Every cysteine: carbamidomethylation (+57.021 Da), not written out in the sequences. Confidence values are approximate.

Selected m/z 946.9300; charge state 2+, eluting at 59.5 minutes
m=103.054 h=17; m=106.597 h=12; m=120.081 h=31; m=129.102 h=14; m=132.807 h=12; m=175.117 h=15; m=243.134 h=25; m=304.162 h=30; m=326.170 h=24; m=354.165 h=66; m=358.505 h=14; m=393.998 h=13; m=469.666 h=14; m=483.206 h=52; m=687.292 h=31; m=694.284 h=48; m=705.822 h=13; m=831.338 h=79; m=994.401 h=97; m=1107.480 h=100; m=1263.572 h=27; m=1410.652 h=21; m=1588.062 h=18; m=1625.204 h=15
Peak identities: 175.117 is y1, 304.162 is y2, 694.284 is y5, 831.338 is y6, 994.401 is y7, 1107.480 is y8, 1263.572 is y10, 1410.652 is y11, 705.822 is y11²⁺, 354.165 is b3, 483.206 is b4, 687.292 is b6, 326.170 is a3, 243.134 is internal EL, 120.081 is Imm-F
Suggested sequence: [Gln->pyro-Glu]-QELEFGVIYHCTEER
Confidence: secure
Calculated monoisotopic mass: 1891.8411 Da | Intensity explained: 84% | Bond coverage: 10 of 14 | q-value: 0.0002 | Source protein: Inositol monophosphatase 2 (IMPA2, O14732) | Residues: 126-140 | Species: Homo sapiens | Precursor neutral mass: 1891.845 Da

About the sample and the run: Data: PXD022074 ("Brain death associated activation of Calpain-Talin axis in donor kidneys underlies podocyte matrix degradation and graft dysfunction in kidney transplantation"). Origin (species): Homo sapiens. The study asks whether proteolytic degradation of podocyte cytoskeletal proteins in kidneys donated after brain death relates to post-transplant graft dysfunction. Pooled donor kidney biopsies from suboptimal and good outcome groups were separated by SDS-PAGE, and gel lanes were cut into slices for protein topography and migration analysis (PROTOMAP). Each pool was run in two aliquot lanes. Sample details: run type: fraction series; material: kidney cortex biopsy, pooled; fraction: gel slice 17. Proteolysis was carried out with trypsin. Instrument used: Q Exactive HF.